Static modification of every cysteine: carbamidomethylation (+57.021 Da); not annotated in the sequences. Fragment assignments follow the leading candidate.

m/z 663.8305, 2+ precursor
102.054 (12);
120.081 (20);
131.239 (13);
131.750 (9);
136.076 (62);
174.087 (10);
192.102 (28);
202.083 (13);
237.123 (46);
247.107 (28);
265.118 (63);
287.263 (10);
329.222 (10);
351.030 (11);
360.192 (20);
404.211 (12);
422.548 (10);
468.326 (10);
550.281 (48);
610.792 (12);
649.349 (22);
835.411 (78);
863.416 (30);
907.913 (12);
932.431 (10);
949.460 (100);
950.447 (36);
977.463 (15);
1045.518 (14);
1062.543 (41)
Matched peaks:
y6: 550.281
y7 +V: 649.349
y9 +GE: 835.411
y10 +N: 949.460
y11 +I: 1062.543
b2 +YT: 265.118
y10-NH3: 932.431
y11-NH3: 1045.518
b2-H2O: 247.107
b3-H2O: 360.192
a2: 237.123
immonium E: 102.054
immonium Y: 136.076
Top candidate: YTINGEVGSTGTK
Conf.: fairly confident, 90%
Other contenders: none found
Calculated monoisotopic mass: 1325.6463 Da
Error: +0.1 ppm
Backbone bonds with an ion: 5 of 12
Residues whose order the peaks leave open: Y1-T2, G5-E6, G8-K13

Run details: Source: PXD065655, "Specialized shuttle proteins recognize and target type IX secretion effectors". Sample source (organism): Flavobacterium johnsoniae. Sample conditions: strain: CJ1827 (streptomycin-resistant derivative of ATCC 17061); material: cell lysate; medium: Casitone Yeast Extract (CYE); extract: anti-GFP co-immunoprecipitation after DSSO cross-linking. The peptides come from proteins digested with trypsin. Instrument for these spectra: Q Exactive Plus. These are deconvoluted peaks, so an ion of higher charge, the precursor included, can appear at its 1+ m/z.